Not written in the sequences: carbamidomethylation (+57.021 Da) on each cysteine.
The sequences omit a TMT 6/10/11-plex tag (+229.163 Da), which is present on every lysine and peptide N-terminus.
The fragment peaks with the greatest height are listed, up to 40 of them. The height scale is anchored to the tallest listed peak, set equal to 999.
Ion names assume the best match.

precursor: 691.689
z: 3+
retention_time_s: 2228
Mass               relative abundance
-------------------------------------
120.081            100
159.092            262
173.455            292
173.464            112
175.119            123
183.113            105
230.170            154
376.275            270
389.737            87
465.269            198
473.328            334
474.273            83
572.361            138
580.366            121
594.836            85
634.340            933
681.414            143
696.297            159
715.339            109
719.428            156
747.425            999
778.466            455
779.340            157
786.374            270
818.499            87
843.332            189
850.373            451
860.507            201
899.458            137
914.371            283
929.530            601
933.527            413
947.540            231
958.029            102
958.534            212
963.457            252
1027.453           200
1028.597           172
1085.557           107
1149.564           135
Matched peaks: {"b5": 747.425, "b4": 634.340, "b7-H2O": 929.530, "y8-CH4SO": 850.373, "y8": 914.371, "y9-CH4SO": 963.457, "b7": 947.540, "b6": 860.507, "y9": 1027.453, "y7": 843.332, "b8-H2O": 1028.597, "y6": 696.297, "y7-CH4SO": 779.340, "a5": 719.428, "cleaved tag": 230.170, "y1": 175.119, "Imm-F": 120.081}
Proposed sequence: FAADIISVLAM(+15.99)TM(+15.99)SGER, 0.99
Formula: C86[13C]4H150N21[15N]O29S2
Matched intensity: 56%
Backbone bonds with an ion: 9 of 16
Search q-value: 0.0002
Protein match: 26S proteasome non-ATPase regulatory subunit 2 (PSMD2, Q13200)
Protein positions: 121-137
Protein's organism: Homo sapiens
Observed mass: 2072.045 Da

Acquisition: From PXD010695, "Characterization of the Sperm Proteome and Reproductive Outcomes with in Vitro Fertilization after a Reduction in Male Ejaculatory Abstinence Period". Species: Homo sapiens. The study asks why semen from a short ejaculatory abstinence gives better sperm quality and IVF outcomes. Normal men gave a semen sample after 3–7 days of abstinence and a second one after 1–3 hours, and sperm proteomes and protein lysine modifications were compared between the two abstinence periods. Conditions of this sample: material: sperm from semen; clinical group: normal. enzyme=trypsin. Instrument: Orbitrap Fusion, HCD.